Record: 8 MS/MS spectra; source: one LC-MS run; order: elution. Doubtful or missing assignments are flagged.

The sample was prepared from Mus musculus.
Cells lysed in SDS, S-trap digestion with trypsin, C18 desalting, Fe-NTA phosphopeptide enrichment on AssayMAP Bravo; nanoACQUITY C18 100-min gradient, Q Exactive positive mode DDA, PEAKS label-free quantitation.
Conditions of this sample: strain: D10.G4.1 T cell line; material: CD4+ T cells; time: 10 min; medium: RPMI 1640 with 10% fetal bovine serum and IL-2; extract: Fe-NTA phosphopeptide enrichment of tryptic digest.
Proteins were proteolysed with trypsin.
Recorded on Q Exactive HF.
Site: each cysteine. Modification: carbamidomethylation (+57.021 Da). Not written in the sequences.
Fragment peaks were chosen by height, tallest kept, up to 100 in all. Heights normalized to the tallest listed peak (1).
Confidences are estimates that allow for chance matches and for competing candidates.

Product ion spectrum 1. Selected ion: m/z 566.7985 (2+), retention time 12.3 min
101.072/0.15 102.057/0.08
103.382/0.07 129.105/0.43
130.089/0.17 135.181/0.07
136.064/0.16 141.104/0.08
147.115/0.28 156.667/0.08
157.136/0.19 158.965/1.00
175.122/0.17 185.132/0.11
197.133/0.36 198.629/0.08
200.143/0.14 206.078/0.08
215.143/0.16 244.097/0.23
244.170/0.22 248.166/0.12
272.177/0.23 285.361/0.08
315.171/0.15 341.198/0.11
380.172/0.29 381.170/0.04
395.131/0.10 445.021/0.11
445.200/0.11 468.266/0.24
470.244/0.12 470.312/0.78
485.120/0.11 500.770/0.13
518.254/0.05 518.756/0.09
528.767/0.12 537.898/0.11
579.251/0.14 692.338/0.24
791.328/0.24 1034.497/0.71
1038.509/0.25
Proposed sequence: not identified

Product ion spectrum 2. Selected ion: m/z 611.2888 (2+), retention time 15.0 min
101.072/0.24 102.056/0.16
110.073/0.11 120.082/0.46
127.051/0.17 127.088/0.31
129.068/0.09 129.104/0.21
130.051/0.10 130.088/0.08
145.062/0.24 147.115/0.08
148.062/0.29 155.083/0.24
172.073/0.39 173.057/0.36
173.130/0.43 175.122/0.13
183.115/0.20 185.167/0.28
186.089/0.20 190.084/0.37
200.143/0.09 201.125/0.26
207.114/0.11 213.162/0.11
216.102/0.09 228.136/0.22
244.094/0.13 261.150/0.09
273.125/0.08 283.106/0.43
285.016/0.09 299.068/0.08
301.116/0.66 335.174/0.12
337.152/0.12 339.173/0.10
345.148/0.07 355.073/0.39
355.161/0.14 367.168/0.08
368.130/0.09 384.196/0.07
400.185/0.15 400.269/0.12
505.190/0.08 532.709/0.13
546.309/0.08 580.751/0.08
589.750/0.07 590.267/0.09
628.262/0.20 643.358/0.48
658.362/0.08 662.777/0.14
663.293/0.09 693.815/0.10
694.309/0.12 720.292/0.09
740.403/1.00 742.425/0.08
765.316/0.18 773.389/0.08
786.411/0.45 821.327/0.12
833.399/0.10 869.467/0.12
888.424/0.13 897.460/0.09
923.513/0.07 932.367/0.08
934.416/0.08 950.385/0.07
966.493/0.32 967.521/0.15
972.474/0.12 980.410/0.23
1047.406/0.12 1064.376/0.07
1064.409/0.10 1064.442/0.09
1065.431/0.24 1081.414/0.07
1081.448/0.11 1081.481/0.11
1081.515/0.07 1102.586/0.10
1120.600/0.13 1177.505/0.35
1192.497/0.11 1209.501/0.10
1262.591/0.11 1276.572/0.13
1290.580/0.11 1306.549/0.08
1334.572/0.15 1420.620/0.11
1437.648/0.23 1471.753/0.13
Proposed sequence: SIS[Phospho]NPPGSNLR
Match probability: 0.45
Could also be: S[Phospho]ISNPPGSNLR (0.10)
Too few site-determining ions to place the modification firmly.
What each peak is (top candidate): 173.130 is a2, 183.115 is b2-18, 201.125 is b2, 546.309 is y5, 643.358 is y6, 740.403 is y7

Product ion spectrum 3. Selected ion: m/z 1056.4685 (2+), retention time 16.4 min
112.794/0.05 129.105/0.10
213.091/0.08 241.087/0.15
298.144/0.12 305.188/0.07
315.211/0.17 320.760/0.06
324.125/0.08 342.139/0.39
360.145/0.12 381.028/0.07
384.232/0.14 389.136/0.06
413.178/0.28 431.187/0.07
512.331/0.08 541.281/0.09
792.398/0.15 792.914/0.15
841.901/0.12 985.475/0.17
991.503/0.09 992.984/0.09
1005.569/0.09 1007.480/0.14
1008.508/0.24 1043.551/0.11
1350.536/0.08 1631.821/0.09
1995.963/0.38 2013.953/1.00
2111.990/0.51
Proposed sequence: unidentified

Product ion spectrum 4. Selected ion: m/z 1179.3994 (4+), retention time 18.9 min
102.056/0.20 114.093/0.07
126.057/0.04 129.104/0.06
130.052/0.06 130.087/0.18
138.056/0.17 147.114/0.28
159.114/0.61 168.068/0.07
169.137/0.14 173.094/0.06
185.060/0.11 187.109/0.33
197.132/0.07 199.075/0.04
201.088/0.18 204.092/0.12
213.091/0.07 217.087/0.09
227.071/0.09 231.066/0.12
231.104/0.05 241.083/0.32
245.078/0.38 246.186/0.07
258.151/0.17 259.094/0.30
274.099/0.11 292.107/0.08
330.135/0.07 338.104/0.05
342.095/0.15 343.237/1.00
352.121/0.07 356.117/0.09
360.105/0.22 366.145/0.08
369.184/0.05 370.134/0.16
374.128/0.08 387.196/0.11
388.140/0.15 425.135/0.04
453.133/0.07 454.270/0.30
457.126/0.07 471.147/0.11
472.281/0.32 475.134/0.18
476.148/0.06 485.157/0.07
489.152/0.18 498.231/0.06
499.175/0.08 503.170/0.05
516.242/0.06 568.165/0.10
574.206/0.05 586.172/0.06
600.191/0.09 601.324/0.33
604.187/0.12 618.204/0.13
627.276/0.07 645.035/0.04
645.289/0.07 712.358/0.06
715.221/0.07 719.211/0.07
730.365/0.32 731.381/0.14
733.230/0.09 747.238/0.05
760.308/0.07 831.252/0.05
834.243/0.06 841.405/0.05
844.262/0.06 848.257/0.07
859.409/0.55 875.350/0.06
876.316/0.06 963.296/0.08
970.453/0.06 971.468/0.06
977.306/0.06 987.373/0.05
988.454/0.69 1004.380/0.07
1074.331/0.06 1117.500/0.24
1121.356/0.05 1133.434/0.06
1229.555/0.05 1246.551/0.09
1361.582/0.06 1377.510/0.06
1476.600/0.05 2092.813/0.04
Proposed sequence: no peptide assigned

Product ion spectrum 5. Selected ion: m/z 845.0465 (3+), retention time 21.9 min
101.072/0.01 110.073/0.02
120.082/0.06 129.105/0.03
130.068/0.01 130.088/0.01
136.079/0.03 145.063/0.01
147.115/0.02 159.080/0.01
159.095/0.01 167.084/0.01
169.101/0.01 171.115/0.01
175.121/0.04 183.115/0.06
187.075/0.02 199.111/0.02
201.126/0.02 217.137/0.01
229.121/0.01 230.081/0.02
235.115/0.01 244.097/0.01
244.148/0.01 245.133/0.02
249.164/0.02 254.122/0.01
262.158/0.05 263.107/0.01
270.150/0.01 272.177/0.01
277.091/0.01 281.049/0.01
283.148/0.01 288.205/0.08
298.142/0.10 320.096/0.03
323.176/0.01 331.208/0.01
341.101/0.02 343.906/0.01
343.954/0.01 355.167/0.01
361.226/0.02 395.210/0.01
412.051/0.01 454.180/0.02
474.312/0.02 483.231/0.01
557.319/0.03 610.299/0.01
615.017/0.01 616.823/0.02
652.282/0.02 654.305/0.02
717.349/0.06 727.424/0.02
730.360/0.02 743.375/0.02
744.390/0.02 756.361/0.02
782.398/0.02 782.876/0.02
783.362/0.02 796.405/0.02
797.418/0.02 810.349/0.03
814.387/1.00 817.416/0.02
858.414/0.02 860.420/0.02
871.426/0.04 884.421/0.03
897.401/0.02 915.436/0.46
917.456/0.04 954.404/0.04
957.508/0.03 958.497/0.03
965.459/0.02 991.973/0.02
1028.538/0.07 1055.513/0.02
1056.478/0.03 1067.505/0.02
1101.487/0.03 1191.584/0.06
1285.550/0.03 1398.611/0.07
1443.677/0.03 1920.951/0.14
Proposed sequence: not identified

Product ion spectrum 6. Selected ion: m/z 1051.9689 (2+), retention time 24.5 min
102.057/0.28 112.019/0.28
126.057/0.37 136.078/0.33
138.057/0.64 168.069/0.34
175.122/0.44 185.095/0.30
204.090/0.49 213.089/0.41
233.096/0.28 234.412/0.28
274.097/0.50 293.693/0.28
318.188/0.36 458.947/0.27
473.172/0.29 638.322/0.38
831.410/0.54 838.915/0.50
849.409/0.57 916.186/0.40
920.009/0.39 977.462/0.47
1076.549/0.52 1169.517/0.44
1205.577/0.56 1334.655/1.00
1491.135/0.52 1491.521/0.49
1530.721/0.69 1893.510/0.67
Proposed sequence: IS[Phospho]YPDLEEVQTLDDTER
Match probability: 0.40
Could also be: ISY[Phospho]PDLEEVQTLDDTER (0.35)
Too few site-determining ions to place the modification firmly.
What each peak is (top candidate): 136.078 is imm Y, 175.122 is y1, 849.409 is y7, 977.462 is y8, 1205.577 is y10

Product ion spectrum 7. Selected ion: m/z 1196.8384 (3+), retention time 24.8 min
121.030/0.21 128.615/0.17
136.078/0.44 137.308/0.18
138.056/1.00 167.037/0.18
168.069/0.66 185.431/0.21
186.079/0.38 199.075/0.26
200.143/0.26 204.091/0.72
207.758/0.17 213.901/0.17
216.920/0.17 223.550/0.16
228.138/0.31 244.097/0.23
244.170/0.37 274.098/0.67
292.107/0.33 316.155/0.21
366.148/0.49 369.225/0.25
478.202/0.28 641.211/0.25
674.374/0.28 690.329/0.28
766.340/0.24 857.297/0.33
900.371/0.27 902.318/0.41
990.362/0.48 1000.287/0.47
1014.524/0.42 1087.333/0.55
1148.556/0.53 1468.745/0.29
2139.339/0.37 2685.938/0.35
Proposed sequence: no confident match

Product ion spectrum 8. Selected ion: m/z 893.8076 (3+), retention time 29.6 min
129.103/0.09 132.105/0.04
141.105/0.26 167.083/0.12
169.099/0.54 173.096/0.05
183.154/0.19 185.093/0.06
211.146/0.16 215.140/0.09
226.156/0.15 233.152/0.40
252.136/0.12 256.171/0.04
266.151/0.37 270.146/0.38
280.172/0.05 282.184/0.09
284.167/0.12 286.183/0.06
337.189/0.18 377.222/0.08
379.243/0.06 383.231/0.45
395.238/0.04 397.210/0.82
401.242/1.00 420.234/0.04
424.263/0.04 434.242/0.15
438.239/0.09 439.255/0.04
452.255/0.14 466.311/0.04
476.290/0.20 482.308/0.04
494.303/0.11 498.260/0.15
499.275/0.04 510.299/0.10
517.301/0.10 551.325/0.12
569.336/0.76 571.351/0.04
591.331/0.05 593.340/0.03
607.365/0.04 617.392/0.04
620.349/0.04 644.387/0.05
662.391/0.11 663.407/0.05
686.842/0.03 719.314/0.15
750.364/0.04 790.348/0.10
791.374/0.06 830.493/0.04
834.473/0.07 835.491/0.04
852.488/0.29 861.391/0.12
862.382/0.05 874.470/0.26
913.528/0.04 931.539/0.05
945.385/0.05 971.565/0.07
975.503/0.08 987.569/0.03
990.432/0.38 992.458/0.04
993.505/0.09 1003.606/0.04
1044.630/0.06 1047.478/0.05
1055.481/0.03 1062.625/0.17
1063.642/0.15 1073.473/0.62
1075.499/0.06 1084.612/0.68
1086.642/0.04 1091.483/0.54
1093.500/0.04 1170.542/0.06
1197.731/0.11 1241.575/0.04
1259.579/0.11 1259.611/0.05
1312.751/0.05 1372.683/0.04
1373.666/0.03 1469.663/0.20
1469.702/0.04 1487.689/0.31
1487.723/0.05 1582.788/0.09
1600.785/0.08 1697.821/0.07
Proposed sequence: unknown